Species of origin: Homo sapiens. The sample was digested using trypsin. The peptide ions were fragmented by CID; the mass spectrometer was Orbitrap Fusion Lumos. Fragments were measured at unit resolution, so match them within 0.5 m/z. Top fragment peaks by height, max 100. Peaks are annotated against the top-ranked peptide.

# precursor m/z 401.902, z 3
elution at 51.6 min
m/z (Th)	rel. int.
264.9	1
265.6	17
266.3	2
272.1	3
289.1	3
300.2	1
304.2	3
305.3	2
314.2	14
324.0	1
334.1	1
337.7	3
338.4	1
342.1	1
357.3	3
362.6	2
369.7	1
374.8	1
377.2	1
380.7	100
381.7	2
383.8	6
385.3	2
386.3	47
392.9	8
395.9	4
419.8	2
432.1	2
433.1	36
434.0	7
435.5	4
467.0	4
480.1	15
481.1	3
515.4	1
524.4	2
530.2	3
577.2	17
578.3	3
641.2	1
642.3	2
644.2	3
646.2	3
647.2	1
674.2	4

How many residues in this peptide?
Peptide length = 8 residues.

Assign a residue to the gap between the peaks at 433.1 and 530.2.
Difference 97.1, in line with proline (P) (residue mass 97.1).

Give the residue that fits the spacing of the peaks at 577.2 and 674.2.
The separation is 97.0, consistent with proline (P) at residue mass 97.1.

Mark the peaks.
480.1  y4+
577.2  y5+ +P
289.1  y5++
674.2  y6+ +P
337.7  y6++
386.3  y7++ +P
433.1  b1+ +[TMTpro]-Q
530.2  b2+ +P
265.6  b2++
314.2  b3++ +P
434.0  b1+ isotope
481.1  y4+ isotope
578.3  y5+ isotope

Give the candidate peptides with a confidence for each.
{"[TMTpro]-QPPPPAHR": "high, 98%"}

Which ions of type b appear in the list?
b1, b2 and b3.

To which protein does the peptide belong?
Interferon regulatory factor 2-binding protein 2 (IRF2BP2, Q7Z5L9), residues 260 to 267.

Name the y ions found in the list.
y4, y5, y6 and y7.

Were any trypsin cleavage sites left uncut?
No missed sites.